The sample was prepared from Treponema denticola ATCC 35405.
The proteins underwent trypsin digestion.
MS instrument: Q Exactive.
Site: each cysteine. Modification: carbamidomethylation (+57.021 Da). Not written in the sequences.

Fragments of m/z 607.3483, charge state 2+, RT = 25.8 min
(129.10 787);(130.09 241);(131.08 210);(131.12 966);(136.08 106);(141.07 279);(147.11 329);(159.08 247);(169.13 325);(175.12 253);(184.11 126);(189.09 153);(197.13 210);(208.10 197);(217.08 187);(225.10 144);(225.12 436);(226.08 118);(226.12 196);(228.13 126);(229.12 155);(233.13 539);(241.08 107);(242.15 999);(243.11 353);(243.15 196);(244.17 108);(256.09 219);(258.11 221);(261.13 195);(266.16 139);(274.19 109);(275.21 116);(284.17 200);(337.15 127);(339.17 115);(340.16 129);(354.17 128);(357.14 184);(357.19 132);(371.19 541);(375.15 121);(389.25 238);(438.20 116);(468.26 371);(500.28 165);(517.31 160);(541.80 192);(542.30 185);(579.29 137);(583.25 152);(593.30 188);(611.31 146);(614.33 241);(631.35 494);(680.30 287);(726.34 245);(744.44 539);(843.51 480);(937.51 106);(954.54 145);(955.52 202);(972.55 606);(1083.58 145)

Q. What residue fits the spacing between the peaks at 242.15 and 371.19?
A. Gap 129.04: glutamate (E), residue mass 129.04.

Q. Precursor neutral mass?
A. Taking the proton mass 1.00728 off the m/z and then multiplying by 2 gives 1212.682 Da.

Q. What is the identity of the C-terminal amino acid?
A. It is lysine (K).

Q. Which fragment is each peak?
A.
242.15	b2
129.10	y1-H2O
972.55	y8
371.19	b3
744.44	y6
631.35	y5
843.51	y7
225.12	b2-NH3
243.11	internal-NQ
147.11	y1
614.33	y5-NH3
130.09	y1-NH3
389.25	y3
258.11	internal-QE
955.52	y8-NH3
243.15	internal-NK
541.80	y9-H2O 2+
542.30	y9-NH3 2+
500.28	y4-NH3
517.31	y4
229.12	internal-EV
1083.58	y9-NH3
954.54	y8-H2O
228.13	internal-LN
275.21	y2

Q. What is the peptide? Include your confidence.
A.
1) LQEVLNQNKK | 0.99

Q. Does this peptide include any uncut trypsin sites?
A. 1: after K9.

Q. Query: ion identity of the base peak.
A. m/z 242.15 is assigned as b2, that is, the first 2 residues (LQ), charge 1+.

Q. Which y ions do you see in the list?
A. y1, y2, y3, y4, y5, y6, y7 and y8.

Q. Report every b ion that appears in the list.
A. b2 and b3.